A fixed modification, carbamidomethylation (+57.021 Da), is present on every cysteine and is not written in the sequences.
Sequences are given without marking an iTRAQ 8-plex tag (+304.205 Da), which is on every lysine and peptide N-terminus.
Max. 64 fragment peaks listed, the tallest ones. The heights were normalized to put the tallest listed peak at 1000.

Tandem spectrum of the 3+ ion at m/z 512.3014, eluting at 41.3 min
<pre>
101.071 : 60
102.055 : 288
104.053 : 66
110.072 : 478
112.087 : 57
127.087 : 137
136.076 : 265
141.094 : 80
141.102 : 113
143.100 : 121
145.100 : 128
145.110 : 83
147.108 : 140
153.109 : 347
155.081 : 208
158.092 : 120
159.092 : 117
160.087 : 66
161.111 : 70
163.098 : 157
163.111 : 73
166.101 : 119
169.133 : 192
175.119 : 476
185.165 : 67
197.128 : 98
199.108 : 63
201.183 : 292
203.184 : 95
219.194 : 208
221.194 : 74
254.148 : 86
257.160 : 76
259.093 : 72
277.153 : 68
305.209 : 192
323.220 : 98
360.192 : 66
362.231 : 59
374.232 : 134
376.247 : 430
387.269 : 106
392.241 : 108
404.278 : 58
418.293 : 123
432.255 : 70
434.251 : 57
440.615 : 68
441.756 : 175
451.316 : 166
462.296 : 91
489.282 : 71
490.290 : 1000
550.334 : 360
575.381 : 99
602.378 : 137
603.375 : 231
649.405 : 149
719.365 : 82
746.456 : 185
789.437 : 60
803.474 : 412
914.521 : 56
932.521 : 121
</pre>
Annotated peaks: 175.119 is y1; 387.269 is y3; 550.334 is y4; 649.405 is y5; 746.456 is y6; 803.474 is y7; 932.521 is y8; 376.247 is b1; 490.290 is b2; 603.375 is b3; 789.437 is b5; 158.092 is y1-NH3; 257.160 is y2-NH3; 914.521 is y8-H2O; 462.296 is a2; 575.381 is a3; 127.087 is internal GP-CO; 155.081 is internal GP; 169.133 is internal PV-CO; 197.128 is internal PV; 254.148 is internal GPV; 277.153 is internal YL; 360.192 is internal PVY; 102.055 is immonium E; 112.087 is immonium R-NH3; 136.076 is immonium Y; 305.209 is intact tag
Best candidate: ANIEGPVYLVR (99%)
Mods: only the fixed ones
Formula: C63[13C]7H115N18[15N]O19
Monoisotopic mass: 1533.8822 Da
Bonds covered: 9 of 10
Residues the ladder does not order: L9-V10

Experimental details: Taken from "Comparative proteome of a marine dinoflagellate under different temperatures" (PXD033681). Sampled organism(s): Prorocentrum donghaiense. The sample: material: cells; medium: K medium in filtered seawater (30 psu); itraq mix: 19, 22, 25 and 28 °C, two biological replicates each. The proteins were cleaved with trypsin. Which instrument and fragmentation? Q Exactive and HCD.